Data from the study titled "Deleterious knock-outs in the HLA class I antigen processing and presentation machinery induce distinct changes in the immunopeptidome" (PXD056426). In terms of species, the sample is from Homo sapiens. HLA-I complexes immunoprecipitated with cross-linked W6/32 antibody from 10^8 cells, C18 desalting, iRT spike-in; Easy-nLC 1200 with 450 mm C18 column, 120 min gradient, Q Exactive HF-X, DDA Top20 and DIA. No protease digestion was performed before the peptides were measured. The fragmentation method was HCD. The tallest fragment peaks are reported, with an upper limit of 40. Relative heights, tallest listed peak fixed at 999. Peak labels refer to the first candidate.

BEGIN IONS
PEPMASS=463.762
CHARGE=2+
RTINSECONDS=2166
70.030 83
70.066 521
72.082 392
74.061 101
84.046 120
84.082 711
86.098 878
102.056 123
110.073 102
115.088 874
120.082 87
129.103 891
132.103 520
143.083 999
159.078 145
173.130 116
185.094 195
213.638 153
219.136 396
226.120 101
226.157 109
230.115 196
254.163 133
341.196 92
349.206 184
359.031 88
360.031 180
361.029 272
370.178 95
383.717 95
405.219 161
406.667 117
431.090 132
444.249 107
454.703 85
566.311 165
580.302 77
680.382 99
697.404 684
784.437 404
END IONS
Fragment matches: 132.103 is y1; 219.136 is y2; 444.249 is y4; 697.404 is y6; 349.206 is y6++; 784.437 is y7; 143.083 is b2; 230.115 is b3; 680.382 is y6-NH3; 383.717 is y7-H2O++; 115.088 is a2; 159.078 is internal AS; 185.094 is internal SP; 226.120 is internal PQ; 254.163 is internal PR; 341.196 is internal SPR; 566.311 is internal PRPQS; 70.066 is P immonium; 84.046 is Q-NH3 immonium; 86.098 is L/I immonium
Hits:
  AASPRPQSL [0.99]
Chemical formula: C39H67N13O13
Calculated monoisotopic mass: 925.4981 Da
Cleavages seen: 5 of 8
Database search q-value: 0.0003
From protein: Histone-lysine N-methyltransferase, H3 lysine-36 specific (NSD1, Q96L73)
Position in protein: 2367-2375
Order taken from the database: P4-R5, P6-Q7